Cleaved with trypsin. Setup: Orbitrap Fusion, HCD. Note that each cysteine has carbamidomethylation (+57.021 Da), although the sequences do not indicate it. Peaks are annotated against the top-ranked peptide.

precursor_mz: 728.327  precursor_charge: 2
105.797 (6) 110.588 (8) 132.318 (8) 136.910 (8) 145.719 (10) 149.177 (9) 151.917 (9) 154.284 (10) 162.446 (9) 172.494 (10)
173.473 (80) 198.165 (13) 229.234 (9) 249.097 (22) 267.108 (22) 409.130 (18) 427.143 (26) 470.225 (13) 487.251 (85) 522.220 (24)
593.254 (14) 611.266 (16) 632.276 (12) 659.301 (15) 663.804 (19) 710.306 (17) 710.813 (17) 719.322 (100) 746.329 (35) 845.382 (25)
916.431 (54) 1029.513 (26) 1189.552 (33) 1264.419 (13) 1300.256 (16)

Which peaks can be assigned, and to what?
y6 659.301; y7 +S 746.329; y8 +V 845.382; y9 +A 916.431; y10 +I 1029.513; y11 +C 1189.552; y12^2 +H 663.804; b2 +EH 267.108; b3 +C 427.143; b5 +IA 611.266; b2-H2O 249.097; b3-H2O 409.130; b4-H2O 522.220; b5-H2O 593.254; prec-H2O^2 719.322

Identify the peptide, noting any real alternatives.
  EHCIAVSHGCTGK - confident

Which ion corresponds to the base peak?
The peak at m/z 719.322 comes from prec-H2O^2, that is, the whole peptide after loss of water.

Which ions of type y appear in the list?
y6, y7, y8, y9, y10, y11 and y12.

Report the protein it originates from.
Argininosuccinate synthase (arg12, B6K771), residues 111 to 123.